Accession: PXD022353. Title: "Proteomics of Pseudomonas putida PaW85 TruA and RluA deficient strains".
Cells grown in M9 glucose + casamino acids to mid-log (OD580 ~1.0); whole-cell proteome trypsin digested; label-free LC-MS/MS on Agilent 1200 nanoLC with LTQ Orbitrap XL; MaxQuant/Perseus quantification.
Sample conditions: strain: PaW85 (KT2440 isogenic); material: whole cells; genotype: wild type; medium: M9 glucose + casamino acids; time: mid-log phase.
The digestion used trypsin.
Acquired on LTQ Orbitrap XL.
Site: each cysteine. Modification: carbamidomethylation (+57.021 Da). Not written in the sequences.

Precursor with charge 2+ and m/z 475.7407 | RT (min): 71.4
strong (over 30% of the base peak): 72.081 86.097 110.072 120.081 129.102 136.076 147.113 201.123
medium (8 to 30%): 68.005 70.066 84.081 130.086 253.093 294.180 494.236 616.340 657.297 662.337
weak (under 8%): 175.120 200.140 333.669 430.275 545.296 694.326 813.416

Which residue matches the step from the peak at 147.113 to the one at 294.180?
gap=147.067; residue=phenylalanine (F); residue mass=147.068

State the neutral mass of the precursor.
In daltons, 949.467, from (m/z − 1.00728) × 2.

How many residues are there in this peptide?
It has 7 residues.

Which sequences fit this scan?
HDLQYFK
Confidence in the match: confident, 99%

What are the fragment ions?
ion	m/z
y1	147.113
y2	294.180
y6	813.416
b2	253.093
b4	494.236
b5	657.297
y1-H2O	129.102
y1-NH3	130.086
imm K-NH3	84.081
imm L/I	86.097
imm H	110.072
imm F	120.081
imm Y	136.076

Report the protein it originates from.
Dyp-type peroxidase family protein (PP_3248, Q88HV5), residues 162 to 168.

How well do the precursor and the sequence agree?
By calculation the m/z is 475.7402, which means an error of +1.1 ppm.

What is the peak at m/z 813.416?
The ion y6 gives the peak at m/z 813.416; it corresponds to the last 6 residues (DLQYFK), charge 1+.